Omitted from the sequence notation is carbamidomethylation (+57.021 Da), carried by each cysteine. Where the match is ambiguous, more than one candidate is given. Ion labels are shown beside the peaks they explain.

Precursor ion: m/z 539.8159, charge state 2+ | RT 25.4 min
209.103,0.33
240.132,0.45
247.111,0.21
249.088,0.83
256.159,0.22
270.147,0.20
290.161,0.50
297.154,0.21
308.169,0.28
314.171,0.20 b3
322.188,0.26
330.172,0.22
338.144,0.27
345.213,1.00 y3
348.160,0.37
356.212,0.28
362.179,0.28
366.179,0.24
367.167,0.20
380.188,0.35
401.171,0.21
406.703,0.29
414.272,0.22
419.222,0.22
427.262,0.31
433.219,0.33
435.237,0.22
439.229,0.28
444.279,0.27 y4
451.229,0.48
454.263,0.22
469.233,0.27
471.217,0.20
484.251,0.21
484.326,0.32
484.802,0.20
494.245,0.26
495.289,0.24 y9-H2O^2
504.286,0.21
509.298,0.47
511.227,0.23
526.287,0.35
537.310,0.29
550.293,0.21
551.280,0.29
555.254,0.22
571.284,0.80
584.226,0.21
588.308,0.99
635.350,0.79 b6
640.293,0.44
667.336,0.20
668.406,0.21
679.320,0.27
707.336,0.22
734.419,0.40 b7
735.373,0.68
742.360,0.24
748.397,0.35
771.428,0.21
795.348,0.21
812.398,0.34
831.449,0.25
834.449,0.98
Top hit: ALEIHAVPTK (good)
Modified residues: none; Elemental formula: C49H83N13O14; Neutral mass: 1077.617 Da; Order taken from the database: A1-E3, I4-A6, P8-K10

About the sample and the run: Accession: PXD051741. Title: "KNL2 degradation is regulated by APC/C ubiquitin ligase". The sample is from Arabidopsis thaliana. Sample details: extract: IgG bead affinity purification, in-gel tryptic digest. The enzyme used for digestion was trypsin. The peptides were measured on maXis.